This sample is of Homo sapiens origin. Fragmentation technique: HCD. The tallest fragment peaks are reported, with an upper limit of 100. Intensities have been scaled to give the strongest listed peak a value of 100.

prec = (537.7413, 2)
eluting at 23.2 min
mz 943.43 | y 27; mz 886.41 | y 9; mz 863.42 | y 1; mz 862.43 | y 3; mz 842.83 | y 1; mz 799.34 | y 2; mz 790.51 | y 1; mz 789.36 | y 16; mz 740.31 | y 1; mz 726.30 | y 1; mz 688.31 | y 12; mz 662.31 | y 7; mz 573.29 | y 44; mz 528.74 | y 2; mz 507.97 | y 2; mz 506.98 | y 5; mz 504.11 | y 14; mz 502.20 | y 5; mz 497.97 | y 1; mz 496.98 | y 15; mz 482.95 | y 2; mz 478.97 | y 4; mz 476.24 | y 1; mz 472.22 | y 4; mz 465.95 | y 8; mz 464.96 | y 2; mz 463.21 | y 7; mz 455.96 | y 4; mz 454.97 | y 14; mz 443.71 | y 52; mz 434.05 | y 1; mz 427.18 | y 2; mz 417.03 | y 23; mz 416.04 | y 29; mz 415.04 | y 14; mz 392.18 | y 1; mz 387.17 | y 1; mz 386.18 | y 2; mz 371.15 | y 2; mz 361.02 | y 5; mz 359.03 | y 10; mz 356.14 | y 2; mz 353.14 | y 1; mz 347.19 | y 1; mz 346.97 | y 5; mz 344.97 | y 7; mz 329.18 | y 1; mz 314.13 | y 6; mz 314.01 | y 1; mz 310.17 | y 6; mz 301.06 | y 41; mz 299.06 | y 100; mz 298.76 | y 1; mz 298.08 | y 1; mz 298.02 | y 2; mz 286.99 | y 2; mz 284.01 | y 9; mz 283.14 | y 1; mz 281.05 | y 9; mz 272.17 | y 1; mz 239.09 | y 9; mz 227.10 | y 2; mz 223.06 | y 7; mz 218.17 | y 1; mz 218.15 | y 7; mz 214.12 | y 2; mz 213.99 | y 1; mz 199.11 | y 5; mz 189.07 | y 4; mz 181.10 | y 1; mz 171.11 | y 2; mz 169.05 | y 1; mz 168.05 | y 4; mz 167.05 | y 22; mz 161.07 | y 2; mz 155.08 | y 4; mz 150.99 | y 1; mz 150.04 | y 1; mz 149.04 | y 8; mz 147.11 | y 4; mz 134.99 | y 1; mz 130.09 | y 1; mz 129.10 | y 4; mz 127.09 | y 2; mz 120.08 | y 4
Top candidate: MGPTDPEEAK (very high, 99%)
Modifications: none
Elemental formula: C44H71N11O18S
Error: -1.7 ppm
Cleavages seen: 9 of 9
Taxon: Homo sapiens
Precursor neutral mass: 1073.468 Da
Identified fragments:
129.10 → y1-H2O
130.09 → y1-NH3
147.11 → y1
161.07 → a2
189.07 → b2
218.15 → y2
314.13 → internal-PTD
329.18 → y3-H2O
347.19 → y3
356.14 → internal-PEE
371.15 → internal-GPTD
386.18 → y7-H2O++
387.17 → b4
427.18 → internal-PEEA
443.71 → y8++
463.21 → y9-H2O++
472.22 → y9++
476.24 → y4
502.20 → b5
528.74 → parent-H2O++
573.29 → y5
688.31 → y6
789.36 → y7
886.41 → y8
943.43 → y9